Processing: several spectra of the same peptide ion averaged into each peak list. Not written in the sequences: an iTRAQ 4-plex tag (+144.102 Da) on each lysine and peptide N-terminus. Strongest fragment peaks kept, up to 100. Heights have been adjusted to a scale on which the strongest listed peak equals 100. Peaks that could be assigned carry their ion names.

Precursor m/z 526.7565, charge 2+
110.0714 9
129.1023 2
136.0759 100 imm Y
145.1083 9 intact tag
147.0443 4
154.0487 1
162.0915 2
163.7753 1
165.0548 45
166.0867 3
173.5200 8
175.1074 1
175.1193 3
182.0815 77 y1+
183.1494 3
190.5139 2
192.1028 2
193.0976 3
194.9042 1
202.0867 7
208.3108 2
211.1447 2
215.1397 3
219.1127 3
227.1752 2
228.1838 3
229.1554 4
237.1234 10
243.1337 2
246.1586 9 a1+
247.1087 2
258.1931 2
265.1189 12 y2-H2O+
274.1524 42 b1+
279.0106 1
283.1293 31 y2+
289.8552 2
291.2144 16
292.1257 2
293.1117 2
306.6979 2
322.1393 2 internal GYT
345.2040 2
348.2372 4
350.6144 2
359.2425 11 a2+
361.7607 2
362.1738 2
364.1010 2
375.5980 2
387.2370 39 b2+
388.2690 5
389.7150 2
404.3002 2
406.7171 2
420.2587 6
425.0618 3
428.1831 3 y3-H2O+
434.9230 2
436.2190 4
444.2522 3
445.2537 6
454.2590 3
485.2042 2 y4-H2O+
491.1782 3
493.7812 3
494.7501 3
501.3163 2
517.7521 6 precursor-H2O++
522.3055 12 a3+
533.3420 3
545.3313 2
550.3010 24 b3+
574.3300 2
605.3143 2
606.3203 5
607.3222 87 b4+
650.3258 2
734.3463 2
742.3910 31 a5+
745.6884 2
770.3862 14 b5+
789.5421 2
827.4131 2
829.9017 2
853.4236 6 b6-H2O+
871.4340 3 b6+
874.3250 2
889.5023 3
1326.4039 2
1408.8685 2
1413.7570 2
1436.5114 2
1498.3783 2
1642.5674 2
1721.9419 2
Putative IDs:
1. EIYGYTY, probability 99%
Formula: C48[13C]3H69N8[15N]O15 | Calculated monoisotopic mass: 1051.4984 Da | Matched intensity: 66% | Residues whose order the peaks leave open: none

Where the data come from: The biological material was derived from Plasmodium falciparum. Fragmentation was carried out by HCD.